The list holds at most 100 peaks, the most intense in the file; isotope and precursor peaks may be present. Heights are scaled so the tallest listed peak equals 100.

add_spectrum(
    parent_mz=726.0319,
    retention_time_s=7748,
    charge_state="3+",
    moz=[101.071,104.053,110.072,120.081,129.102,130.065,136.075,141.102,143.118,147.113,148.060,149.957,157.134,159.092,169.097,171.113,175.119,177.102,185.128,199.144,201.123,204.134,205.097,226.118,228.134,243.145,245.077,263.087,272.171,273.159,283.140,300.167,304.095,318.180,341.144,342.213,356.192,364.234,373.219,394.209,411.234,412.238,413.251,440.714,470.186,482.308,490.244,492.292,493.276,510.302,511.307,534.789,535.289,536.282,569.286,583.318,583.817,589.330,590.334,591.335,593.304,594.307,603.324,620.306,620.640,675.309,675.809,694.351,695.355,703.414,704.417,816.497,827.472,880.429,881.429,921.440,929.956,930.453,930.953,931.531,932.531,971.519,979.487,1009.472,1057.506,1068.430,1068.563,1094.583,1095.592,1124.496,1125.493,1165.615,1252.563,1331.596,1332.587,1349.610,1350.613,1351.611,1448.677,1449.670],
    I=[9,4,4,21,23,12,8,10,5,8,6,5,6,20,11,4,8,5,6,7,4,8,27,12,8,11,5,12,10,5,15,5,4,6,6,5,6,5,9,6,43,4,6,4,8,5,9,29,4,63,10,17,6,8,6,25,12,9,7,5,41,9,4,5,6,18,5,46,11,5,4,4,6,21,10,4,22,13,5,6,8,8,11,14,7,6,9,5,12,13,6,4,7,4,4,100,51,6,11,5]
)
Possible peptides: {"FGIPANKVPQDEWTGYTPR": "99%"}
Elemental formula: C100H146N26O29
Precursor error: -0.5 ppm
Explained intensity: 69%
Cleavages seen: 14 of 18
Observed mass: 2175.074 Da
Residues the ladder does not order: F1-G2, P4-K7
Assignments: [(175.119, "y1"), (272.171, "y2"), (373.219, "y3"), (536.282, "y4"), (593.304, "y5"), (694.351, "y6"), (880.429, "y7"), (440.714, "y7++"), (1009.472, "y8"), (1124.496, "y9"), (1252.563, "y10"), (1349.610, "y11"), (675.309, "y11++"), (1448.677, "y12"), (929.956, "y16++"), (620.306, "y16+++"), (205.097, "b2"), (318.180, "b3"), (827.472, "b8"), (356.192, "y3-NH3"), (1331.596, "y11-H2O"), (921.440, "y16-NH3++"), (300.167, "b3-H2O"), (177.102, "a2"), (141.102, "int. PA-CO"), (143.118, "int. GI-CO"), (169.097, "int. PA"), (171.113, "int. GI"), (226.118, "int. PQ"), (243.145, "int. NK"), (245.077, "int. DE"), (283.140, "int. PAN"), (341.144, "int. PQD"), (342.213, "int. NKV"), (411.234, "int. PANK"), (413.251, "int. ANKV"), (470.186, "int. PQDE"), (510.302, "int. PANKV"), (101.071, "Imm-Q"), (120.081, "Imm-F"), (136.075, "Imm-Y"), (159.092, "Imm-W"), (412.238, "int. PANK 13C"), (511.307, "int. PANKV 13C"), (594.307, "y5 13C"), (620.640, "y16+++ 13C"), (675.809, "y11++ 13C"), (695.355, "y6 13C"), (881.429, "y7 13C"), (930.453, "y16++ 13C"), (930.953, "y16++ 13C2"), (1125.493, "y9 13C"), (1350.613, "y11 13C"), (1351.611, "y11 13C2"), (1449.670, "y12 13C")]

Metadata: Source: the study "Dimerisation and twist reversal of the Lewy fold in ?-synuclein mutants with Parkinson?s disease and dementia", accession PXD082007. Sample source (organism): Homo sapiens. Sample conditions: material: brain; extract: sarkosyl-insoluble fraction; clinical group: Parkinson's disease; method: label-free LC-MS/MS, Q Exactive Plus. Proteins were subjected to digestion with trypsin. MS2 fragmentation method: HCD.